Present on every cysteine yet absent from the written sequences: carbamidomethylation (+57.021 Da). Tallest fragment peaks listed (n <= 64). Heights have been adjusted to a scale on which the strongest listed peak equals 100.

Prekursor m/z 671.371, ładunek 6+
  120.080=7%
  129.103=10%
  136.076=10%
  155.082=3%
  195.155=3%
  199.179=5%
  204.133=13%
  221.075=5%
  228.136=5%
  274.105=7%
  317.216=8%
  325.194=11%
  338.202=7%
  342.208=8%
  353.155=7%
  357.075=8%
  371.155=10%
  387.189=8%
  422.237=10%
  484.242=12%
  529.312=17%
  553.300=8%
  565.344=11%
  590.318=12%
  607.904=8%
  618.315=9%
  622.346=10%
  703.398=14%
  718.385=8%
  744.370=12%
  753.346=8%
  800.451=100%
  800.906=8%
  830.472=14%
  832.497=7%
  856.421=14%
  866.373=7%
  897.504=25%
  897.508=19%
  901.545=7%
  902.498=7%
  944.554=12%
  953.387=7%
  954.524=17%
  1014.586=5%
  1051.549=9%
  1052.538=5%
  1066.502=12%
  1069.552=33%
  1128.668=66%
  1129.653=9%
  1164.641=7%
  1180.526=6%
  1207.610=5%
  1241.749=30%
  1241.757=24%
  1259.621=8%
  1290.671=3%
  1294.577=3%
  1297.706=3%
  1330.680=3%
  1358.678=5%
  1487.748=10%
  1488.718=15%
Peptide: VKPHFHVVLAIPPLNLSCGKEYVELLDGPPGSEIIGK
Estimated confidence: good
Modified residues: only the fixed ones; Molecular formula: C186H296N46O51S; Monoisotopic mass: 4022.1703 Da; Bonds covered: 10 of 36; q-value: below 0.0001; Observed mass: 4022.182 Da; Order taken from the database: V1-V8, L9-A10, P12-L26, G31-I34, G36-K37
Fragment matches: 204.133 = y2, 317.216 = y3, 703.398 = y7, 800.451 = y8, 897.504 = y9, 954.524 = y10, 1069.552 = y11, 944.554 = b8, 1128.668 = b10, 1241.749 = b11, 129.103 = y1-H2O, 1051.549 = y11-H2O, 155.082 = internal GP, 228.136 = internal LN, 274.105 = internal GSE, 371.155 = internal PGSE, 387.189 = internal GSEI, 422.237 = internal PPLN, 484.242 = internal PGSEI, 618.315 = internal PHFHV, 120.080 = F immonium, 136.076 = Y immonium

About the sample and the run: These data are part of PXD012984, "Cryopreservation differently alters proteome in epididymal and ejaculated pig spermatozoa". The sample comes from Sus scrofa domesticus. Conditions of this sample: material: spermatozoa. Proteolysis was carried out with trypsin. Instrument used: TripleTOF 5600.